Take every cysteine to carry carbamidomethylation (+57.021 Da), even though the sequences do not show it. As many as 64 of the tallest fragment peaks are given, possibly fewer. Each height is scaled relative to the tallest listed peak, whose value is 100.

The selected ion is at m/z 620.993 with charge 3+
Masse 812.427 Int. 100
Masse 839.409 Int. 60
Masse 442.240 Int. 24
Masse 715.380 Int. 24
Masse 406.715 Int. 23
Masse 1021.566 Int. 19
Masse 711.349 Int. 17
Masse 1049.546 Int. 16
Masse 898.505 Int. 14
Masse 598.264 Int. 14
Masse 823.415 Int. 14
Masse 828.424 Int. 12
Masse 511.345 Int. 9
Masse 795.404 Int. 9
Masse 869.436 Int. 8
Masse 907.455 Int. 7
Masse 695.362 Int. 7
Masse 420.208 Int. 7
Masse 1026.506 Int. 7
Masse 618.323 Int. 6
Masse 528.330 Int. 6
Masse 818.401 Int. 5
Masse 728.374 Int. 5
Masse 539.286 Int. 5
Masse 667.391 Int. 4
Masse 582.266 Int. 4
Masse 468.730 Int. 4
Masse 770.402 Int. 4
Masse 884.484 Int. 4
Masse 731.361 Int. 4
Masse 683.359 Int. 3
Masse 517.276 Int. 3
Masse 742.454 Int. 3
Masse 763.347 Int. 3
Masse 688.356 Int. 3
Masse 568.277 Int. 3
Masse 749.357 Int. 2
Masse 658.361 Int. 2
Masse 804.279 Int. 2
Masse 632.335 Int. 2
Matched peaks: nothing assigned
Best match: no peptide assigned

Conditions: Organism: Arabidopsis thaliana. Experimental condition: strain: Col-0; time: 2.5 weeks growth; medium: soil, 16 hour photoperiod. Cleavage enzyme: trypsin. The mass spectrometer used for acquisition was Q Exactive.